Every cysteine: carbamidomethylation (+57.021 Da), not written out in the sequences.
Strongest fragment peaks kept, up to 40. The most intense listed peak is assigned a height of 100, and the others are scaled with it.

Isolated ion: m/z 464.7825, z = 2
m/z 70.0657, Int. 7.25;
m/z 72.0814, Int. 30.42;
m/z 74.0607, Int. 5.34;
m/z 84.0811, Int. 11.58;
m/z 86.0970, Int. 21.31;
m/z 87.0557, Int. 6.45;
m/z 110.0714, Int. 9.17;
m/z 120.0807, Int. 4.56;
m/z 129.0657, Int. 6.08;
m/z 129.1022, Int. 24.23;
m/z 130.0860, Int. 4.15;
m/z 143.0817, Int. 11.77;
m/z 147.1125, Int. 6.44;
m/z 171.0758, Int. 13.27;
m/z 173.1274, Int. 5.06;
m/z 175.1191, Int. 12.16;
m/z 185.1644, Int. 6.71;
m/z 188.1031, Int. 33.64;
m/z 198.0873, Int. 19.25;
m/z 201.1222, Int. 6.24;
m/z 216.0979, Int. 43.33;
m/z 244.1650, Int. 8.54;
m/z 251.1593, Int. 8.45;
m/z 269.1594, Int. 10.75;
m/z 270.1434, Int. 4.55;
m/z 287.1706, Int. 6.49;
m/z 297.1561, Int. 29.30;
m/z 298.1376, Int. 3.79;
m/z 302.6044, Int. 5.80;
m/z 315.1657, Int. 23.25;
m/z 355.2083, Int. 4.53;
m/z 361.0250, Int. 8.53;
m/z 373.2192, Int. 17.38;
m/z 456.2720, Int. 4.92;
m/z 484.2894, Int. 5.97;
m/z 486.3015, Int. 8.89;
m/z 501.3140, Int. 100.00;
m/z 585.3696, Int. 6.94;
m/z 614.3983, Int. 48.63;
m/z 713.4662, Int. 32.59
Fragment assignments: y(1) 147.1125; y(4) 501.3140; y(4)++ 251.1593; y(5) 614.3983; y(6) 713.4662; b(2) 216.0979; b(3) 315.1657; y(1)-H2O 129.1022; y(1)-NH3 130.0860; y(4)-NH3 484.2894; b(2)-H2O 198.0873; b(3)-H2O 297.1561; b(3)-NH3 298.1376; a(1) 87.0557; a(2) 188.1031; a(3) 287.1706; parent-NH3++ 456.2720; int TV-CO 173.1274; int TV 201.1222; int PTR 355.2083; imm. P 70.0657; imm. V 72.0814; imm. T 74.0607; imm. K-NH3 84.0811; imm. L/I 86.0970
Best match: NTVIPTRK
Chance of being right: 0.98
Modifications: none
Formula: C40H73N13O12
Calculated monoisotopic mass: 927.5502 Da
Share of listed intensity explained: 78%
Source protein: Endoplasmic reticulum chaperone BIP (ASPBRDRAFT_25437, A0A1L9V1X6)
Species: Aspergillus brasiliensis
Precursor neutral mass: 927.550 Da
Order not shown by the fragments: N1-T2, P5-R7

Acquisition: Taxonomy: Aspergillus brasiliensis CBS 101740. Proteins were digested with trypsin. Data acquired on Q Exactive HF.